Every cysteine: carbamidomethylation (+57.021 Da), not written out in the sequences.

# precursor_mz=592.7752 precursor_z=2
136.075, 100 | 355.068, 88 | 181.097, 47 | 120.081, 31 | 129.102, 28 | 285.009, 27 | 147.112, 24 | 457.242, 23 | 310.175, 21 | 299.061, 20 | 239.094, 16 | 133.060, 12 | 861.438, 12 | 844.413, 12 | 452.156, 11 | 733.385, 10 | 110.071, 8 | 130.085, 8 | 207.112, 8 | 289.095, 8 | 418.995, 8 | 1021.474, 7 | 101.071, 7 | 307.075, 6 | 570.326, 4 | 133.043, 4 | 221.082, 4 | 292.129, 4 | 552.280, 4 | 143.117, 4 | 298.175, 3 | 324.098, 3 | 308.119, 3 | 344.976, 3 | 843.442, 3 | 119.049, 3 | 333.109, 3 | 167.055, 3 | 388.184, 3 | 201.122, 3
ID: YCQYIFYK
Match probability: 99%
Modified residues: only the fixed ones
Calculated mass: 1183.5372 Da
Mass error: -1.2 ppm
Explained intensity: 54%
Cleavages seen: 7 of 7
Protein match: Transmembrane protein (DDB_G0275039, Q86I62)
Order not fixed by the main ion series: none
Assigned peaks: 101.071 immonium Q; 120.081 immonium F; 129.102 y1-H2O; 130.085 y1-NH3; 133.043 immonium C(cam); 136.075 immonium Y; 147.112 y1; 289.095 internal CQ; 292.129 internal QY; 310.175 y2; 324.098 b2; 452.156 b3; 457.242 y3; 552.280 internal QYIF; 570.326 y4; 733.385 y5; 844.413 y6-NH3; 861.438 y6; 1021.474 y7

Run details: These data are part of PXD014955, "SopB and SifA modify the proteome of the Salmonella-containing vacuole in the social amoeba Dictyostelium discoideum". Organisms in this study: Dictyostelium discoideum and Salmonella enterica subsp. enterica serovar Typhimurium str. 14028S. Sample conditions: fraction: gel slice 2. Enzyme used for proteolysis: trypsin. How were the spectra acquired? On Q Exactive, using HCD.